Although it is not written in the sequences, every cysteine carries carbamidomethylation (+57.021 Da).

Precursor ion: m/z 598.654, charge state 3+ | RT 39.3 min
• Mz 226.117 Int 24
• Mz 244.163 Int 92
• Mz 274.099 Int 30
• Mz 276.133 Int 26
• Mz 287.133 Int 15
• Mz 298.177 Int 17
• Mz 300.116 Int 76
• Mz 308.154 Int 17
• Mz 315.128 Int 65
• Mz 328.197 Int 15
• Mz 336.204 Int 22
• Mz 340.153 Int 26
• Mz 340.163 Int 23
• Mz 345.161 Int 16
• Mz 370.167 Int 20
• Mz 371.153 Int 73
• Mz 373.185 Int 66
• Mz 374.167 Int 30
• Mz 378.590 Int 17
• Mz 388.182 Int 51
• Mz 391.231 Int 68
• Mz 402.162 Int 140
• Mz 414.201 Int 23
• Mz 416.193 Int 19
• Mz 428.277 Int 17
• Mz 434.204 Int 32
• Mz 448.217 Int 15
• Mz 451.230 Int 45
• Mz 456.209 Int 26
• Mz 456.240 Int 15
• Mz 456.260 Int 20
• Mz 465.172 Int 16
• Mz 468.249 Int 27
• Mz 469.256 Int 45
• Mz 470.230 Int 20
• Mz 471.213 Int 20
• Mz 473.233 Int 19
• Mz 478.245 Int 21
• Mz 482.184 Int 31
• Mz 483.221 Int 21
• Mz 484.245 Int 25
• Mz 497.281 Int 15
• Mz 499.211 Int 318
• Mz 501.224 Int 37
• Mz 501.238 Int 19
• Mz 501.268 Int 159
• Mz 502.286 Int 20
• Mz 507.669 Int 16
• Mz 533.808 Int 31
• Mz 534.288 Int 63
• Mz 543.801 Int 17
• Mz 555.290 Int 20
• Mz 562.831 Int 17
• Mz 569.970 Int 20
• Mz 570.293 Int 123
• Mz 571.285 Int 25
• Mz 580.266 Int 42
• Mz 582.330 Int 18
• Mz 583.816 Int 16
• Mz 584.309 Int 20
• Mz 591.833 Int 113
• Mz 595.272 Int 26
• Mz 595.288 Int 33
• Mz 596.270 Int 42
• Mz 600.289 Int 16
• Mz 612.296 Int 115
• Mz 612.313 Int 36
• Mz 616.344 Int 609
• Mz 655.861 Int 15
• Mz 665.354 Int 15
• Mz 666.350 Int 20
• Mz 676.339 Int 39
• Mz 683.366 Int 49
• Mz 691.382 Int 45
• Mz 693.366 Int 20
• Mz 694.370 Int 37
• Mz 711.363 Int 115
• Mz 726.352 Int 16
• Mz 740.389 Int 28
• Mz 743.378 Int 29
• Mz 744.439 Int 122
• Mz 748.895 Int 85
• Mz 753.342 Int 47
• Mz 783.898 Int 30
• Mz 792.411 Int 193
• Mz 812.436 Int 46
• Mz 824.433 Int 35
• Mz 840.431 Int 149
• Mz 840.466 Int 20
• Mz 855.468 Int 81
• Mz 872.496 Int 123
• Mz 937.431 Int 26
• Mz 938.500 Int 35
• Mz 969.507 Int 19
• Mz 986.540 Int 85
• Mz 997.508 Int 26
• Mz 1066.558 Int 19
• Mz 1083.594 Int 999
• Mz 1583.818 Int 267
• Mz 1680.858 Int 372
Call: LPSDAQVPNQKPQFPK (0.75) or PLSDAQVPNQKPQFPK (0.25)
The fragments do not clearly separate these candidates.
Neutral mass: 1792.940 Da
Fragment assignments under the best match:
226.12	PQ internal
244.16	y(2)
276.13	QF internal
298.18	b(3)
300.12	PSD internal
315.13	DAQ internal
340.16	PNQ internal
371.15	PSDA internal
373.19	PQF internal
391.23	y(3)
402.16	SDAQ internal
414.20	DAQV internal
484.25	b(5)
499.21	PSDAQ internal
591.83	y(10)(2+)
595.27	b(6)-17
612.30	b(6)
616.34	y(5)
655.86	y(11)(2+)
683.37	a(7)
691.38	y(12)(2+)
693.37	PNQKPQ internal
711.36	b(7)
740.39	y(13)-17(2+)
744.44	y(6)
748.90	y(13)(2+)
783.90	y(14)-17(2+)
792.41	y(14)(2+)
824.43	b(15)(2+)
855.47	y(7)-17
872.50	y(7)
969.51	y(8)-17
986.54	y(8)
1066.56	y(9)-17
1083.59	y(9)
1583.82	y(14)
1680.86	y(15)

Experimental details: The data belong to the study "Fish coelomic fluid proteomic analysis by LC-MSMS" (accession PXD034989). The peptides result from digestion with trypsin. These spectra were measured on timsTOF Pro.